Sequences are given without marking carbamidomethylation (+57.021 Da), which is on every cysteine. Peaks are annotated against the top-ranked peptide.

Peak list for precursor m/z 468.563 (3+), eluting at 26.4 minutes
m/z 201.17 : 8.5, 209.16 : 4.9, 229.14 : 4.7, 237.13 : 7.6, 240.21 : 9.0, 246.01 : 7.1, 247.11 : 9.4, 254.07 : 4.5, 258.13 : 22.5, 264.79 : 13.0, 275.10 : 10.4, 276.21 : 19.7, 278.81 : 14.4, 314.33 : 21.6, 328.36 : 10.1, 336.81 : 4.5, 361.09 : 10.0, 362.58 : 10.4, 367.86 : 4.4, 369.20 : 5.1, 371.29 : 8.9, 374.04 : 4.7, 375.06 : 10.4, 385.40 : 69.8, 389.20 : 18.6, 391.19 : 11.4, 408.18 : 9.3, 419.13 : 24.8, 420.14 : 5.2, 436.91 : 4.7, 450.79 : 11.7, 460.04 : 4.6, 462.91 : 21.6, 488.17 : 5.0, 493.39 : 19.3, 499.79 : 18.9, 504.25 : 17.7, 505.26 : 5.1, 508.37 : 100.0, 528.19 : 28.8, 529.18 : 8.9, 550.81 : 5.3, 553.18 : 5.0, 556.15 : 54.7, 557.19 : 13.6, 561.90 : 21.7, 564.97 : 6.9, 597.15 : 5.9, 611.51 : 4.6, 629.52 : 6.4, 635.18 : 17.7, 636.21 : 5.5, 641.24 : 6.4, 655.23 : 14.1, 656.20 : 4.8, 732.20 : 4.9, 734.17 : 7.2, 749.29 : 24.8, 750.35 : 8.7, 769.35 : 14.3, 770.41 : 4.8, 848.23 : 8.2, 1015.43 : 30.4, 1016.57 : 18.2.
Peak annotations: 276.21 [y2 +EK]; 389.20 [y3 +I]; 504.25 [y4 +D]; 635.18 [y5 +M]; 749.29 [y6 +N]; 848.23 [y7 +V]; 493.39 [y8++ +H]; 561.90 [y9++ +H]; 611.51 [y10++ +V]; 408.18 [y10+++]; 419.13 [b4]; 556.15 [b5 +H]; 278.81 [b5++]; 655.23 [b6 +V]; 328.36 [b6++]; 769.35 [b7 +N]; 385.40 [b7++]; 450.79 [b8++ +M]; 1015.43 [b9 +D]; 508.37 [b9++]; 258.13 [y2-H2O]; 254.07 [a3]; 391.19 [a4]; 528.19 [a5]; 375.06 [y6++ or y9+++]; 462.91 [parent-H2O+++]; 420.14 [b4 isotope]; 505.26 [y4 isotope]; 557.19 [b5 isotope]; 636.21 [y5 isotope]; 656.20 [b6 isotope]; 750.35 [y6 isotope]; 770.41 [b7 isotope]; 1016.57 [b9 isotope]
Best match: [-17.0265]-QAVHHVNMDIEK
Confidence: confident
PTMs: cyclisation to pyroglutamate on the N-terminus
Calculated mass: 1402.6663 Da
Share of listed intensity explained: 74%
Backbone bonds with an ion: 9 of 11
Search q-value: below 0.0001
Protein match: Phosphate import ATP-binding protein PstB 2 (pstB2, P46341)
Protein positions: 36-47
Taxon: Bacillus subtilis

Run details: Sample species: Bacillus subtilis subsp. subtilis NCIB 3610 = ATCC 6051 = DSM 10. Digested with trypsin. Fragmentation mode: HCD. Expect fragment mass errors of up to 0.5 m/z.